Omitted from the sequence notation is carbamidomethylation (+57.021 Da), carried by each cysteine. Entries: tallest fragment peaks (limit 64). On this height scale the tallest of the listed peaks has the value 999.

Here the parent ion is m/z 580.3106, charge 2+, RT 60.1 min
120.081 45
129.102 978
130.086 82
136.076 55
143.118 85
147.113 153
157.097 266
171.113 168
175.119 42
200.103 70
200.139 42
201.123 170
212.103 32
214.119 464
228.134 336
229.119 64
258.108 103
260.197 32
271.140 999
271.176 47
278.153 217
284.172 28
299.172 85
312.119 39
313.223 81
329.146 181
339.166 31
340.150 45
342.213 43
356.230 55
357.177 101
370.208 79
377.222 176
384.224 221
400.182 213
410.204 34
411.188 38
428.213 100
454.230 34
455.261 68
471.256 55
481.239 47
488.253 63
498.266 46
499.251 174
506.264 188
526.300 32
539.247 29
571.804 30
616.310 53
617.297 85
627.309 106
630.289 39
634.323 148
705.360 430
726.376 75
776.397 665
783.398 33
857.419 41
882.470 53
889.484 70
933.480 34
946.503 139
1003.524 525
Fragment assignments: 129.102 a1 | 130.086 y1-17 | 143.118 GL-28 internal | 147.113 y1 | 157.097 b1 | 171.113 GL internal | 200.103 AQ internal | 201.123 EV-28 internal | 214.119 b2 | 228.134 GGL internal | 229.119 EV internal | 258.108 QE internal | 271.140 b3 | 278.153 y2 | 299.172 GGLA internal | 329.146 AQE internal | 339.166 QEV-18 internal | 356.230 a4 | 357.177 QEV internal | 377.222 y3 | 384.224 b4 | 400.182 AAQE internal | 428.213 AQEV internal | 455.261 b5 | 488.253 y4-18 | 506.264 y4 | 526.300 b6 | 571.804 p-17(2+) | 616.310 y5-18 | 617.297 y5-17 | 634.323 y5 | 705.360 y6 | 776.397 y7 | 783.398 b8 | 882.470 b9 | 889.484 y8 | 946.503 y9 | 1003.524 y10
Leading candidate: (carb)-IGGLAAQEVMK, near certain, 99%
Modified residues: carbamylation on the N-terminus; Formula: C49H86N14O16S; Calculated mass: 1158.6067 Da; Precursor error: -0.0 ppm; Backbone bonds with an ion: 10 of 10; Protein match: Ubiquitin-like modifier-activating enzyme 1 (UBA1, P22314); Position in protein: 401-411; Species: Homo sapiens; Observed mass: 1158.607 Da; Residues whose order the peaks leave open: none

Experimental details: The sample analysed here came from Homo sapiens. Sample conditions: clinical group: histologically normal; time: adult; material: CD4+ T cells; extract: basic reversed-phase peptide fractionation; method: basic reversed-phase fractionation, LTQ Orbitrap Elite; fraction: 08. These are HCD spectra.